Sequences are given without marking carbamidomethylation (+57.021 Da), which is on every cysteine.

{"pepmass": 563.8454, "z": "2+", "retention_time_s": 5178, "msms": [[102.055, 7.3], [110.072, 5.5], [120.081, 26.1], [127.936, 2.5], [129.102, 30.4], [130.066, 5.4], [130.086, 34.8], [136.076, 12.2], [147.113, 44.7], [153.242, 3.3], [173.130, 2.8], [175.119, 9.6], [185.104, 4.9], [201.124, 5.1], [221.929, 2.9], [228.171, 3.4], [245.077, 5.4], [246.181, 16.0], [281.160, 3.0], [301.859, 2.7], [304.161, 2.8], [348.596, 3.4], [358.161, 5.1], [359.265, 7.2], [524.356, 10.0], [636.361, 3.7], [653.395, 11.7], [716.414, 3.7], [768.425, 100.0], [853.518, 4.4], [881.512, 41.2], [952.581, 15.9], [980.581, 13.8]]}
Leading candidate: (+27.99)-RLLLEDLVK
ID confidence: 0.85
Elemental formula: C51H91N13O15
Bonds covered: 7 of 8
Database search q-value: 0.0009
From protein: Acetyl-CoA carboxylase 1 (ACACA, Q13085)
Protein positions: 2221-2229
Precursor neutral mass: 1125.676 Da
Order not shown by the fragments: none
Marked peaks: b6 768.43; y1 147.11; b7 881.51; y1-NH3 130.09; y1-H2O 129.10; y2 246.18; a8 952.58; b8 980.58; b5 653.40; b4 524.36; imm(E) 102.06; y3 359.27; internal ED 245.08; internal LED 358.16; b1 185.10; a7 853.52; y6 716.41; y2-H2O 228.17; b2-NH3 281.16

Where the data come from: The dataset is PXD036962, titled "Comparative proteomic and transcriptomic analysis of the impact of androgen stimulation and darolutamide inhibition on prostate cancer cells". Sample organism: Homo sapiens. Sample conditions: strain: VCaP; material: prostate cancer cell line. Enzyme used for proteolysis: trypsin. Acquired on Q Exactive Plus with HCD.